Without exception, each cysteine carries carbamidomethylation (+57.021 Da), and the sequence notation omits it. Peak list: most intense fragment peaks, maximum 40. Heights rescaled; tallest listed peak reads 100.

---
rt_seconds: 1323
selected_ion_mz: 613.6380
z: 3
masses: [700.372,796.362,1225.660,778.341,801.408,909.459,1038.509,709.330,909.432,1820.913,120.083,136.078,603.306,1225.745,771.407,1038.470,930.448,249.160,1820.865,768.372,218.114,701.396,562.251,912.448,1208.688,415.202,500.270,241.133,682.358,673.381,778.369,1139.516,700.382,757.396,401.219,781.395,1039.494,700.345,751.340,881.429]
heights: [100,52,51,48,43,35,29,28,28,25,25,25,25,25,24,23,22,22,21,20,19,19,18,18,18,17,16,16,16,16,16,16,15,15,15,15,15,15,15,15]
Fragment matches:
- y_5, 603.306
- y_6 +P, 700.372
- y_7 +T, 801.408
- y_7^2, 401.219
- y_8 +E, 930.448
- b_4, 562.251
- b_5 +F, 709.330
- b_6 +S, 796.362
- b_7 +I, 909.459
- b_8 +E, 1038.470
- b_9 +T, 1139.516
- y_6-H2O, 682.358
- y_8-H2O, 912.448
- y_13-H2O^2, 768.372
- b_6-H2O, 778.341
- imm(F), 120.083
Peptide matches: {"REEFFSIETPSNQVR": "probable, 90%"}
Modifications: none
Error: -2.0 ppm
Bond coverage: 7 of 14
Order taken from the database: R1-F4, S11-R15

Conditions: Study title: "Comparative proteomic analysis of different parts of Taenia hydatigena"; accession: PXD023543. The sample derives from Taenia hydatigena. The protease used was trypsin. MS instrument: TripleTOF 5600.